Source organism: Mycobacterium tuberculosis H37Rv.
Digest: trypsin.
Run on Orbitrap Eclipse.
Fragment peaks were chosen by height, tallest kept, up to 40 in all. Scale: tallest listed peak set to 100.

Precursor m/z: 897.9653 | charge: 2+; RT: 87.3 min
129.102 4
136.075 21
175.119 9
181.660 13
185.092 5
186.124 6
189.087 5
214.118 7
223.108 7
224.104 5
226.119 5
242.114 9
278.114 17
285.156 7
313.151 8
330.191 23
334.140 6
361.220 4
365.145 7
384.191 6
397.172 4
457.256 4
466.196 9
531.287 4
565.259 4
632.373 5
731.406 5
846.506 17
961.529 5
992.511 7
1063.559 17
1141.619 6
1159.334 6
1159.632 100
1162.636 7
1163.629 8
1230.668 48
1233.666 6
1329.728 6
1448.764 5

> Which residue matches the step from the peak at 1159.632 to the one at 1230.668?
Gap: 71.036 | Match: alanine (A) | Residue mass: 71.037

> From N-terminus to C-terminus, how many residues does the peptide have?
The peptide is 17 residues long.

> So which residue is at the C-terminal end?
The residue is arginine (R).

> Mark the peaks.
{"imm. Y": 136.08, "y1": 175.12, "int. NV-CO": 186.12, "b2": 189.09, "int. NV": 214.12, "int. YN": 278.11, "int. NVA": 285.16, "b3-H2O": 334.14, "y3": 361.22, "int. SYN": 365.15, "b4": 466.20, "b5": 565.26, "y6": 632.37, "y8": 846.51, "y9": 961.53, "y11-H2O": 1141.62, "y11": 1159.63, "y12": 1230.67, "y13": 1329.73}

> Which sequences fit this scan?
TSYNVAPTDTIATVVSR, 99%
Probably mixed in: FTPSGAAVANFTVASTPR, 2+, precursor 897.46. Ions: y5 531.29, y7 731.41, y9 992.51, y10 1063.56, y12 1233.67